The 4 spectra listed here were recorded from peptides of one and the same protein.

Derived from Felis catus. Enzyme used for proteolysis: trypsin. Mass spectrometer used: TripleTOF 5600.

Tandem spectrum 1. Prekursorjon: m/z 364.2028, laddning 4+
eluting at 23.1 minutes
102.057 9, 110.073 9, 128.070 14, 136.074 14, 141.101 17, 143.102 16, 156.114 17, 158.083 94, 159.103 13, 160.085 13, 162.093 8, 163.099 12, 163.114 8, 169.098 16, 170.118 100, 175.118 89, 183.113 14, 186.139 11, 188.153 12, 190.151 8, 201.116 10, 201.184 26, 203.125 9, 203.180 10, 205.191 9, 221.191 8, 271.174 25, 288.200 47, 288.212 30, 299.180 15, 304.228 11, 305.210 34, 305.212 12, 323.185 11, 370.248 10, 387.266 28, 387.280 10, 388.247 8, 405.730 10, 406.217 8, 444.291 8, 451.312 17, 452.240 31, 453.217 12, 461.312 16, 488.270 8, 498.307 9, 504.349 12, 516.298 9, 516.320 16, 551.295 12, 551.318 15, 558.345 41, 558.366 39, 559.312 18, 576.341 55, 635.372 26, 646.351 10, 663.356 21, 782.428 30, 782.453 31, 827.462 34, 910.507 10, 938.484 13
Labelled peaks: 175.118: y1, 271.174: y2-NH3, 288.200: y2, 305.212: intact tag, 323.185: b3-H2O^2, 370.248: y3-NH3, 387.266: y3, 405.730: b4^2, 461.312: b1, 498.307: y4-H2O, 516.320: y4, 559.312: b2-NH3, 576.341: b2, 635.372: a3, 646.351: b3-NH3, 910.507: a5, 938.484: b5
Proposed peptide: (+304.21)-RDSFQEVLR [very high, 99%]

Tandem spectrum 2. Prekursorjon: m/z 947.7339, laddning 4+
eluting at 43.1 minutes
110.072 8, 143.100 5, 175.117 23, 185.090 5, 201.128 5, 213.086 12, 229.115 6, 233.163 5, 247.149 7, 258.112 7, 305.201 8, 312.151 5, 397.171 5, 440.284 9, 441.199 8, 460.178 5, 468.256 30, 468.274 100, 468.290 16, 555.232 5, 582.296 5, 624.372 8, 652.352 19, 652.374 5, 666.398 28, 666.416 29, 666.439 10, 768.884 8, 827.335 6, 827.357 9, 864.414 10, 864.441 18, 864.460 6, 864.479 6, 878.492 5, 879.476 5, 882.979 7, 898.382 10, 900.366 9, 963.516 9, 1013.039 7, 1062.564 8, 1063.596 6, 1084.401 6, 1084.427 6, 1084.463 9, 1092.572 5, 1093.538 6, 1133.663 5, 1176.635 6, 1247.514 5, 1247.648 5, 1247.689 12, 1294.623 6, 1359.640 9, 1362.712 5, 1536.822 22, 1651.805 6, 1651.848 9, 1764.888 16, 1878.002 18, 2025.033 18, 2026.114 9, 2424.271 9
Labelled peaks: 110.072: Imm-H, 175.117: y1, 185.090: int(PS), 213.086: int(PD), 305.201: y5^2, 397.171: int(PSPD), 440.284: a1, 441.199: int(PDVE), 468.256: int(VRPD), 468.274: b1, 624.372: a3, 652.352: b3, 666.398: y6, 768.884: y14^2, 864.441: b5, 878.492: y8, 963.516: b6, 1013.039: y18^2, 1062.564: y19^2, 1092.572: b7, 1133.663: y10, 1176.635: y21^2, 1247.648: y23^2, 1247.689: y11, 1294.623: b9, 1362.712: y12, 1651.805: y15, 1764.888: y16, 1878.002: y17, 2025.033: y18
Proposed peptide: (+304.21)-YPSPDVESDAADIVFLIDSSDNVRPDGIAHIR [very high, 99%]

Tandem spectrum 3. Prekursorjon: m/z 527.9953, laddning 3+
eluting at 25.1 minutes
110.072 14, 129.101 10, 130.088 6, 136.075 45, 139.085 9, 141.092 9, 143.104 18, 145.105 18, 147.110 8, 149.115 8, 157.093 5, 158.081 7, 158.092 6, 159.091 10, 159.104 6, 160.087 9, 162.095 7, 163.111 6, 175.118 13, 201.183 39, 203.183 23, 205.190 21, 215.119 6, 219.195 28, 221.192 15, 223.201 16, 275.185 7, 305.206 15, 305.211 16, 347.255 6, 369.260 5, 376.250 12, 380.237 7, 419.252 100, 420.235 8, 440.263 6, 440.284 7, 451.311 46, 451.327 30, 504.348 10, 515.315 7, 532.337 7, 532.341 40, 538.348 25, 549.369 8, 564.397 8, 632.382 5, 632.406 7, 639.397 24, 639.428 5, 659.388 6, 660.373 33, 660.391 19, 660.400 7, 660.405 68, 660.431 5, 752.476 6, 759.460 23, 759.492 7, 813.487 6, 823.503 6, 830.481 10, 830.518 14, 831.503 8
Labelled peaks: 305.211: intact tag, 419.252: b1, 451.311: y1, 504.348: a2, 515.315: b2-NH3, 532.341: b2, 538.348: y2, 632.406: a3, 639.397: y3, 660.400: b3, 752.476: y4, 759.460: b4, 813.487: b5-NH3, 823.503: y5, 830.518: b5
Proposed peptide: (+304.21)-NLQVALTSK(+304.21) [very high, 99%]

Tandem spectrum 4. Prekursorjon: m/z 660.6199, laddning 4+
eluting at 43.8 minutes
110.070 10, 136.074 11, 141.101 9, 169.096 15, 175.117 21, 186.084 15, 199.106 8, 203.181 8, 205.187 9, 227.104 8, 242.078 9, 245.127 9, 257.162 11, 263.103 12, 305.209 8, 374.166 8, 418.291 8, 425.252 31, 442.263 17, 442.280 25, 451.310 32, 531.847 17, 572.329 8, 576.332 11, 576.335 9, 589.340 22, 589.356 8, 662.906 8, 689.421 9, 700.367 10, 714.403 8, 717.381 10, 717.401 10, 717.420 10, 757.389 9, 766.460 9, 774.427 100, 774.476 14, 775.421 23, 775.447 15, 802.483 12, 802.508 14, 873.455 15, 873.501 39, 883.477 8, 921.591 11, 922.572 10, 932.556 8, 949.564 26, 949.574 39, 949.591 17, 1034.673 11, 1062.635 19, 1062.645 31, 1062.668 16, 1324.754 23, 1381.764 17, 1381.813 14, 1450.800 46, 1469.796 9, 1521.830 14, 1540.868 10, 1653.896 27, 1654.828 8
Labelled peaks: 141.101: int(PA-CO), 169.096: int(PA), 175.117: y1, 245.127: int(FP), 257.162: y2-NH3, 263.103: int(FD), 305.209: intact tag, 425.252: y4-NH3, 442.280: y4, 572.329: y5-NH3, 576.335: b2, 589.340: y5, 689.421: b3, 700.367: y6-NH3, 717.401: y6, 757.389: y7-NH3, 774.427: y7, 802.508: b4, 873.501: y8, 932.556: b5-NH3, 949.574: b5, 1062.668: b6, 1324.754: b8, 1381.764: b9, 1450.800: b10-H2O, 1521.830: b11-H2O, 1653.896: b12
Proposed peptide: (+304.21)-RDILFLFDGSANLVGQFPAVR [very high, 99%]

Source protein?
Collagen type VI alpha 3 chain (COL6A3, A0ABI7X184).